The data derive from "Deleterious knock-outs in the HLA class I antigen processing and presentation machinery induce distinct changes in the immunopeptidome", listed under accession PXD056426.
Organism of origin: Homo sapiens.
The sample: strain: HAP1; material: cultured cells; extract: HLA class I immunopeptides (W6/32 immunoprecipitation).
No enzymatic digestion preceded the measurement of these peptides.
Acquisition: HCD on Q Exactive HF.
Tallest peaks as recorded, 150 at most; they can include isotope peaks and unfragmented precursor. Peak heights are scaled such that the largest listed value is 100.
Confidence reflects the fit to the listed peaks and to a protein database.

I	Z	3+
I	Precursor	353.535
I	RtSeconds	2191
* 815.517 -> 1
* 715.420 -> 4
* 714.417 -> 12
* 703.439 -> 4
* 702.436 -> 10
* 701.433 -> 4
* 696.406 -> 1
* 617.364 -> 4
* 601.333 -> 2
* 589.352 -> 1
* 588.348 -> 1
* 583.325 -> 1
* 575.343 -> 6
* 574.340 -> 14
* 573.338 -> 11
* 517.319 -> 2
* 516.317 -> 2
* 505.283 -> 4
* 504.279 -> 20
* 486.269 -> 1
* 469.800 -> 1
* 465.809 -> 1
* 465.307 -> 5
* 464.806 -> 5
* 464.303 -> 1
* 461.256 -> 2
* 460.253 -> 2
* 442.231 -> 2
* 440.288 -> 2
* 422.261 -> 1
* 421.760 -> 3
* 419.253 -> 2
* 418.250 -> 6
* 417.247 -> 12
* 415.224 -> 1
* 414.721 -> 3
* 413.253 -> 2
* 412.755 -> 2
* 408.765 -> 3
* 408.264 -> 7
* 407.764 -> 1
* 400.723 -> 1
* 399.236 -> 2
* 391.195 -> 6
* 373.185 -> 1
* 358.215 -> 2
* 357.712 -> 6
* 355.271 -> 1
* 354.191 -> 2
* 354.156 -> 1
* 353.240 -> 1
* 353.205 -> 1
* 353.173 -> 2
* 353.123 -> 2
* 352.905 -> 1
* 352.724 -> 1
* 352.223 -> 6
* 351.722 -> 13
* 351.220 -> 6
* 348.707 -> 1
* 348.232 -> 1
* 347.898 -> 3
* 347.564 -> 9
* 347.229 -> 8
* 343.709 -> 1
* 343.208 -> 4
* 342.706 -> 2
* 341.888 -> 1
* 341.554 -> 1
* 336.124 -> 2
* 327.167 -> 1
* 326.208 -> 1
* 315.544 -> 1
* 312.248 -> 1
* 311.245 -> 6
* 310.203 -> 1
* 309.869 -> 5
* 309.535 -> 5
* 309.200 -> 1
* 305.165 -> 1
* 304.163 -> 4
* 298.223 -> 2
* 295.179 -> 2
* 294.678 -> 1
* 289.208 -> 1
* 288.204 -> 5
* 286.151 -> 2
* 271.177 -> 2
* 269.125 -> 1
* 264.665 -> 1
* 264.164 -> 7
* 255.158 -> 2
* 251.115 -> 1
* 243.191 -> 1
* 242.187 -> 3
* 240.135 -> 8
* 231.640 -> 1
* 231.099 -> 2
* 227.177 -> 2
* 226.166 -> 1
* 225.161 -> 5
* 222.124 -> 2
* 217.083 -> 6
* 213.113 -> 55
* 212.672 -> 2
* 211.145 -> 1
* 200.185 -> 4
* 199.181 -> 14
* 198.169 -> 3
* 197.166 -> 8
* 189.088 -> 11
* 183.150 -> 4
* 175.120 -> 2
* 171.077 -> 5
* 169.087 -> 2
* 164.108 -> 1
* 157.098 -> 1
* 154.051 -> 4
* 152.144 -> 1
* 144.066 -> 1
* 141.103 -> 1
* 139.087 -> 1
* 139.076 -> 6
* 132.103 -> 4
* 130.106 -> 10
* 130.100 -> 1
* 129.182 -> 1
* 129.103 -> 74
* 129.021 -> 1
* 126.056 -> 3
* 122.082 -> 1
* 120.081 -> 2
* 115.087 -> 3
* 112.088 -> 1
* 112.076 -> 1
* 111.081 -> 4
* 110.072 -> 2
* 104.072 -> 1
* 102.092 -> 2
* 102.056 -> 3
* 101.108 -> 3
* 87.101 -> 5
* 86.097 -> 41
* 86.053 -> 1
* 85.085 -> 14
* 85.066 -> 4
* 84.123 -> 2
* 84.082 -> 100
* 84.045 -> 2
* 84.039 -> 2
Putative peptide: SEKPLSERL
Chance of being right: 99%
Modifications: none; Bond coverage: 7 of 8; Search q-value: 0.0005; Neutral mass: 1057.583 Da; Residues the ladder does not order: S1-E2
Peak assignments: 84.05 (imm. E-18), 84.08 (imm. K-17), 85.09 (imm. K-17+i), 86.10 (imm. L/I), 87.10 (imm. L/I+i), 101.11 (imm. K), 102.06 (imm. E), 112.09 (imm. R-17), 132.10 (y1), 189.09 (a2), 217.08 (b2), 271.18 (y2-17), 288.20 (y2), 289.21 (y2+i), 327.17 (b3-18), 348.71 (y6-18^2), 357.71 (y6^2), 358.22 (y6^2+i), 373.19 (internal SER), 399.24 (y3-18), 412.76 (y7-18^2), 417.25 (y3), 418.25 (y3+i), 419.25 (y3+2i), 421.76 (y7^2), 422.26 (y7^2+i), 442.23 (b4), 486.27 (y4-18), 504.28 (y4), 505.28 (y4+i), 583.33 (internal PLSER), 617.36 (y5), 696.41 (y6-18), 714.42 (y6), 715.42 (y6+i)